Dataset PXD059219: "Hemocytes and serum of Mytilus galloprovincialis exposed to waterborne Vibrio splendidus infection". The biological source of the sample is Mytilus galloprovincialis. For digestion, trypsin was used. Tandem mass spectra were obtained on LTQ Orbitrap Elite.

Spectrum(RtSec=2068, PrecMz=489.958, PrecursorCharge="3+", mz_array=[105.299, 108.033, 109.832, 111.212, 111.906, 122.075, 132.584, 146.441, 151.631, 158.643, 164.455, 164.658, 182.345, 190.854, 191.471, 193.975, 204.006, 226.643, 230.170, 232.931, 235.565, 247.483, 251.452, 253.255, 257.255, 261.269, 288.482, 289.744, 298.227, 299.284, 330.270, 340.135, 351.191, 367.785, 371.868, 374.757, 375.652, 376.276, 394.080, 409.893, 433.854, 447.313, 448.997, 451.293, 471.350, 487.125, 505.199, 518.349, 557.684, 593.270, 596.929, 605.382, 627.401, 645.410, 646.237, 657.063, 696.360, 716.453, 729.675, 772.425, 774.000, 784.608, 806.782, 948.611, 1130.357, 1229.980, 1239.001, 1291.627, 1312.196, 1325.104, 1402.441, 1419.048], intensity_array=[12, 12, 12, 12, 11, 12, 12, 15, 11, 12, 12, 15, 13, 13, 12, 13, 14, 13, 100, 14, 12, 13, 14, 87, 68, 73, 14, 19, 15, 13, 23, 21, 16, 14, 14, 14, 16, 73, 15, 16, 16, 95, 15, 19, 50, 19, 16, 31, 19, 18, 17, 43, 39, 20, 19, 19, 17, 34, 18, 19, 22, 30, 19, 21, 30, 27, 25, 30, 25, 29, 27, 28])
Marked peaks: 376.28 is y1, 447.31 is y2, 518.35 is y3, 605.38 is y4, 471.35 is b2, 645.41 is b4, 716.45 is b5, 627.40 is b4-18, 330.27 is a1, 230.17 is whole tag
Ranking: {"K[+229.1629]LSSAM[+15.9949]SAAK[+229.1629]": "90%"}
Backbone bonds with an ion: 7 of 9
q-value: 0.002
From protein: Malate dehydrogenase (MGAL_10B049307, Q3S892)